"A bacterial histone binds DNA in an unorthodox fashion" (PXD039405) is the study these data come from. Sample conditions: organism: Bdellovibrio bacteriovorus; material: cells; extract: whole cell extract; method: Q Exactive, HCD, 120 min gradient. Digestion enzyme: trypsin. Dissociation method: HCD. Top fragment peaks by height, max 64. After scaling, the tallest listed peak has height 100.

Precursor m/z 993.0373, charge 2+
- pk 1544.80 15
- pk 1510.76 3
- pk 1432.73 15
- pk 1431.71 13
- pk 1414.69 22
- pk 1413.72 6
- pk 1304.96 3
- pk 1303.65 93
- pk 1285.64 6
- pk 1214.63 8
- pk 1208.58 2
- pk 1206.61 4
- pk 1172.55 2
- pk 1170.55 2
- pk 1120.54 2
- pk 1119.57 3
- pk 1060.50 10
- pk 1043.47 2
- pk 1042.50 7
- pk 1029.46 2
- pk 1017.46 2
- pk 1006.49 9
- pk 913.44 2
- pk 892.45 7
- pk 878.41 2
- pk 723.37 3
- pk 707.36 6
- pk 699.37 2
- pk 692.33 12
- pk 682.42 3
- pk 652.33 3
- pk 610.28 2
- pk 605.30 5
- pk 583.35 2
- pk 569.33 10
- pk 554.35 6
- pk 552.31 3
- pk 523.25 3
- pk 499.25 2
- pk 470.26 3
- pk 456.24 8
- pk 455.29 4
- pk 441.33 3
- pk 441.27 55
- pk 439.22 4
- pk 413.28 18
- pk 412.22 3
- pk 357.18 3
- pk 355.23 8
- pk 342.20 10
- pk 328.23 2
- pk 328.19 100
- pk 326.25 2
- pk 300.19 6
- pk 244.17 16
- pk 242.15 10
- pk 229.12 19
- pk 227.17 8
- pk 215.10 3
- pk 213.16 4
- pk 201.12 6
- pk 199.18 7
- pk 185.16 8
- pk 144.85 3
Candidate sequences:
1) IDVIIQPSLNSLSTMEPK | 0.99
Modifications: none
Elemental formula: C87H149N21O29S
Calculated monoisotopic mass: 1984.0551 Da
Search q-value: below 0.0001
Protein: Hemagglutinin (B9G79_17280, A0A1Z3NCJ6)
Residues: 70-87
Species: Bdellovibrio bacteriovorus
Residues whose order the peaks leave open: I1-D2, S11-L12, S13-E16, P17-K18
Annotation: b3+ 328.19, y12+ 1303.65, b4+ 441.27, y13-NH3+ 1414.69, b2+ 229.12, a4+ 413.28, y2+ 244.17, y14+ 1544.80, y13+ 1431.71, y6+ 692.33, IQ internal 242.15, y9+ 1006.49, IIQ internal 355.23, II internal 227.17, VI-CO internal 185.16, y8+ 892.45, II-CO internal 199.18, y13-H2O++ 707.36, a2+ 201.12, b5+ 554.35, y12-H2O+ 1285.64, a3+ 300.19, VI internal 213.16, y11+ 1206.61, y12++ 652.33, PSLN internal 412.22, b6+ 682.42, DV internal 215.10, y10+ 1119.57, VII internal 326.25, PSLNS internal 499.25